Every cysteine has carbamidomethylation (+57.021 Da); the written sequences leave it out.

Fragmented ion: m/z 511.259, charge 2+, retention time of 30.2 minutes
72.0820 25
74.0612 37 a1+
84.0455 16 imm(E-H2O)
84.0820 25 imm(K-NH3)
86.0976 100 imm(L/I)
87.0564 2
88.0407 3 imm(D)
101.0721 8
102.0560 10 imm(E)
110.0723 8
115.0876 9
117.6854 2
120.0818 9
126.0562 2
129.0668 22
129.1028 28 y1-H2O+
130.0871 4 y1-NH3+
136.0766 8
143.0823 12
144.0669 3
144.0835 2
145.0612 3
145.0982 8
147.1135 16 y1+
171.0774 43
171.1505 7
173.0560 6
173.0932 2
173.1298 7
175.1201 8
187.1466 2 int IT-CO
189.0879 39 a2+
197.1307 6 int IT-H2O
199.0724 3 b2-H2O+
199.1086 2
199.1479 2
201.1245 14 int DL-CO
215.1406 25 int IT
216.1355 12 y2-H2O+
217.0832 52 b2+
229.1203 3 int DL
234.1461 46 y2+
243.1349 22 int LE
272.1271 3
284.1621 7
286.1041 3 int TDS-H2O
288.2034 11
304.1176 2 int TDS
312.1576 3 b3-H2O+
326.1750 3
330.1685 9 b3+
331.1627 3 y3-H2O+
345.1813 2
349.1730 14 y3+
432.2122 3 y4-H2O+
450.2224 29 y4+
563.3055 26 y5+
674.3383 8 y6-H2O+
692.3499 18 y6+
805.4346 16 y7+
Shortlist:
#1 TDLEITDSK, probability 0.99
PTMs: none
Formula: C42H72N10O19
Intensity explained: 72%
Bonds covered: 7 of 8
Organism: Homo sapiens
Residues whose order the peaks leave open: T1-D2

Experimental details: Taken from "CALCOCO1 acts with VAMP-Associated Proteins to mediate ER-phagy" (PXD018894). Species sampled: Homo sapiens. The sample: strain: Flp-In T-REx HEK293; material: cell lysate; genotype: stable expression of EGFP-CALCOCO1; treatment: bait: EGFP-CALCOCO1; extract: GFP immunoprecipitate. The protease here was trypsin. The spectra come from Q Exactive, and fragmentation was by HCD.